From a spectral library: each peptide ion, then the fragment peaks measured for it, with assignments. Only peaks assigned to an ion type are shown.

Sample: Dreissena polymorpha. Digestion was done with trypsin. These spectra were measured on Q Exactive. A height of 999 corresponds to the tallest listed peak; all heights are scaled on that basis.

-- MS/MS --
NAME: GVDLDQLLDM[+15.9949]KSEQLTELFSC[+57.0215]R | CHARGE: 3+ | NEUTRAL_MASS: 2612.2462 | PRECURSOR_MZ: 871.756
质荷比, 相对强度, 归属
912.422, 999, y(7)+
272.123, 665, b(3)+
569.248, 636, y(4)+
1025.507, 605, y(8)+
682.335, 555, y(5)+
1369.637, 544, y(11)+
811.374, 520, y(6)+
1153.560, 324, y(9)+
422.180, 321, y(3)+
201.124, 305, int(DL-CO)
229.118, 268, int(DL)
1282.596, 224, y(10)+
244.093, 199, int(DQ)
344.145, 132, int(DLD)
822.886, 130, y(13)++
1497.728, 115, y(12)+
276.136, 113, int(M[+15.9949]K)
242.150, 110, int(QL)
1136.538, 103, y(9)-NH3+
749.372, 103, y(12)++
568.280, 101, y(9)-H2O++
1352.624, 101, y(11)-NH3+
790.886, 100, y(13)-CH4SO++
472.202, 99, int(DLDQ)
500.236, 95, b(5)+
Match confidence: 99%

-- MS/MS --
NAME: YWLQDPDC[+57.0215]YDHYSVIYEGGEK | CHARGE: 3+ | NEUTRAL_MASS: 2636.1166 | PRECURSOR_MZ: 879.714
质荷比, 相对强度, 归属
322.155, 999, a(2)+
350.150, 999, b(2)+
1281.597, 725, y(11)+
185.165, 680, int(VI-CO)
966.412, 591, y(16)++
682.306, 583, y(6)+
390.198, 571, y(4)+
213.159, 467, int(VI)
1144.547, 415, y(10)+
981.488, 388, y(9)+
795.391, 380, y(7)+
519.242, 257, y(5)+
244.093, 243, int(QD)
894.461, 239, y(8)+
187.087, 232, y(4)-NH3++
357.176, 220, int(LQD)
1396.644, 197, y(12)+
651.207, 168, int(PDC[+57.0215]YD)
242.150, 164, int(LQ)
860.362, 160, y(14)++
1079.440, 155, y(18)-NH3++
333.174, 150, y(3)+
Match confidence: 99%

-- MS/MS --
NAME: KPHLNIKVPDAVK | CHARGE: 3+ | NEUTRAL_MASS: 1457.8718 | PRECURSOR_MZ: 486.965
质荷比, 相对强度, 归属
129.102, 999, y(1)-H2O+
529.298, 443, y(5)+
147.113, 397, y(1)+
130.086, 351, y(1)-NH3+
284.124, 280, int(PDA)
110.071, 217, imm H
226.155, 194, b(2)+
383.192, 173, int(VPDA)
628.365, 144, y(6)+
703.428, 144, b(6)+
317.218, 112, y(3)+
665.895, 107, y(12)++
617.371, 95, y(11)++
209.128, 76, b(2)-NH3+
590.346, 75, b(5)+
265.152, 73, y(5)++
Match confidence: 99%